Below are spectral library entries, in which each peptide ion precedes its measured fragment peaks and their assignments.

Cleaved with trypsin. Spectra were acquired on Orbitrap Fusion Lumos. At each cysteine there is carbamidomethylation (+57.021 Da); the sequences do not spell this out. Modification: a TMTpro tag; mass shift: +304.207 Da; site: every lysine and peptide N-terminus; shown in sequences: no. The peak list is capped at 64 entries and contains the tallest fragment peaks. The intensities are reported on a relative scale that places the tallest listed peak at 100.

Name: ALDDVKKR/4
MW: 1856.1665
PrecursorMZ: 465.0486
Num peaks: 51
110.071 31
175.119 28 y1
203.974 3
226.822 58
230.170 14
231.062 3
233.181 4
235.646 3
305.214 24 tag ion
334.725 11
348.256 5 a1
362.026 7
363.236 10
376.251 19 b1
380.269 69 y4+++
388.288 15
418.611 49 y5+++
451.321 18
489.333 29 b2
491.335 21
531.382 41
547.342 20
566.018 100
601.414 5
603.379 5
604.361 49 b3
616.362 5
619.368 5
625.883 10 b6++
627.415 5 y5++
719.389 53 b4
767.955 86
771.960 85
773.972 48
824.535 5
931.534 6
1225.981 4
1356.727 7
1373.770 18
1376.767 11
1385.785 17
1391.820 12
1394.809 8
1401.762 14
1403.795 6
1404.761 8
1407.906 4
1413.774 18
1420.841 6
1422.818 5
1659.907 5
Confidence: very high